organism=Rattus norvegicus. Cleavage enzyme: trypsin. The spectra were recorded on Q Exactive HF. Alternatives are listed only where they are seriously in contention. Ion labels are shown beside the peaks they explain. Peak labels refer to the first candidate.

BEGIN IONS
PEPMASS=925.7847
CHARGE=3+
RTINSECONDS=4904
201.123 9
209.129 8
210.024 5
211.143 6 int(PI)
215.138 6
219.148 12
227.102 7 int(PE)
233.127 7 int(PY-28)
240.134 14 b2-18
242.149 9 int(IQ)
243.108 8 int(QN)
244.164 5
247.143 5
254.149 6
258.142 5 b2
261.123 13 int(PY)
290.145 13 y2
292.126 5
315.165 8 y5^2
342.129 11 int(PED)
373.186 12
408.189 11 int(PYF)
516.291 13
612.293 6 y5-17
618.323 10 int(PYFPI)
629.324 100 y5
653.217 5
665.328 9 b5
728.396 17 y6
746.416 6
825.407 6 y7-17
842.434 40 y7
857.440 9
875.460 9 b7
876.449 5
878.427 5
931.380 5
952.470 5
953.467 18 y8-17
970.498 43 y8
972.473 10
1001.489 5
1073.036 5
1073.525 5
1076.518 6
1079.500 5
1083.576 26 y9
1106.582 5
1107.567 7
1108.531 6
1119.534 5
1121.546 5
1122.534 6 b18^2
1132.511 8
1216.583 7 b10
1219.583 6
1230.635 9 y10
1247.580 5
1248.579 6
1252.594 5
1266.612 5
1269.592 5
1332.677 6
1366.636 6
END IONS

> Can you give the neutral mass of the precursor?
Multiplying (m/z − 1.00728) by 3 gives a neutral mass of 2774.332 Da.

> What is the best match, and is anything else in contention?
EKPYFPIPEDC(+125.05)TFIQNVPLEDR
Confidence: firm, 99%

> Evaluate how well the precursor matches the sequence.
Theory gives m/z 925.7827; the error is then +2.2 ppm.

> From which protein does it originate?
Heterogeneous nuclear ribonucleoprotein U (Hnrnpu, Q6IMY8), residues 437 to 458.

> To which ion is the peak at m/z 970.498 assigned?
The peak at m/z 970.498 is y8: the last 8 residues (QNVPLEDR), charge 1+.